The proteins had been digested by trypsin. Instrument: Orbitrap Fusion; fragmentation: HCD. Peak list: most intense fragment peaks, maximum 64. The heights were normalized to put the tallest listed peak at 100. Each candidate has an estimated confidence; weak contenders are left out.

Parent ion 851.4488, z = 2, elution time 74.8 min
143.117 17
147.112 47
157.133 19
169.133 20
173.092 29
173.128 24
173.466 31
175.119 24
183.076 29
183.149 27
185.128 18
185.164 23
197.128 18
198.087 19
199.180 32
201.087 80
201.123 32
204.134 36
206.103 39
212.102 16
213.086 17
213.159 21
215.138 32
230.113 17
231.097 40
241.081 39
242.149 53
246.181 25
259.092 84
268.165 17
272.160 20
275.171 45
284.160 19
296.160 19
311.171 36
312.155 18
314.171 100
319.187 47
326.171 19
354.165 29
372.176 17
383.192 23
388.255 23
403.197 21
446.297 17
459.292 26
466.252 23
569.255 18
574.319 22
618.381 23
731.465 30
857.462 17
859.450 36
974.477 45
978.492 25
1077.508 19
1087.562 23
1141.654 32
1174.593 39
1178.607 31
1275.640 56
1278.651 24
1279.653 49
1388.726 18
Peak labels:
  314.171 b3+
  201.087 b2+
  1275.640 y13+
  242.149 LAG internal
  147.112 y1+
  974.477 y10+
  275.171 y3+
  1174.593 y12+
  204.134 y2+
  859.450 y9+
  173.092 a2+
  183.076 b2-H2O+
  459.292 y5+
  388.255 y4+
  1087.562 y11+
  574.319 y6+
  296.160 b3-H2O+
  1388.726 y14+
Peptide candidates:
#1 EALITSLDGLDDALAGK [0.99]
Elemental formula: C73H124N18O28
Error: -0.1 ppm
Matched intensity: 38%
Measured neutral mass: 1700.883 Da